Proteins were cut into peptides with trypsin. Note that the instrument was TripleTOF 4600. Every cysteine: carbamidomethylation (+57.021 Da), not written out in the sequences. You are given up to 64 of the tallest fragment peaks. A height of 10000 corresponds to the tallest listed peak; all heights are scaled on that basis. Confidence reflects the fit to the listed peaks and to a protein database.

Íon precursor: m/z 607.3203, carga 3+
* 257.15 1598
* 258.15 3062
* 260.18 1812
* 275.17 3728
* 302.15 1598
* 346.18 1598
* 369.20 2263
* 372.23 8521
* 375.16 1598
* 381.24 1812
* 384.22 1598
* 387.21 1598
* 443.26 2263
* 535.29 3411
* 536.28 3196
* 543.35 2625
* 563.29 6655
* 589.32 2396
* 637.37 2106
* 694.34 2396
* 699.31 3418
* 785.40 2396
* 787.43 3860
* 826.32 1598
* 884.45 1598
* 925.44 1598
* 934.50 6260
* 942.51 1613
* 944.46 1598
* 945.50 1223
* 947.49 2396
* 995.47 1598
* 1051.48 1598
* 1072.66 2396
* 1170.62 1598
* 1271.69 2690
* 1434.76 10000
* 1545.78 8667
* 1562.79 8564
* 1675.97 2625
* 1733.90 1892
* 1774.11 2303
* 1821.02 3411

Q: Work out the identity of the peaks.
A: 275.17 (y3) | 372.23 (y4) | 443.26 (y5) | 787.43 (y9) | 934.50 (y10) | 536.28 (y11++) | 1170.62 (y12) | 1271.69 (y13) | 1434.76 (y14) | 1562.79 (y15) | 258.15 (b3) | 1545.78 (b15)

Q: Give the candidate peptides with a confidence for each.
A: SGLQYTVHFGSSLAPGAK 0.99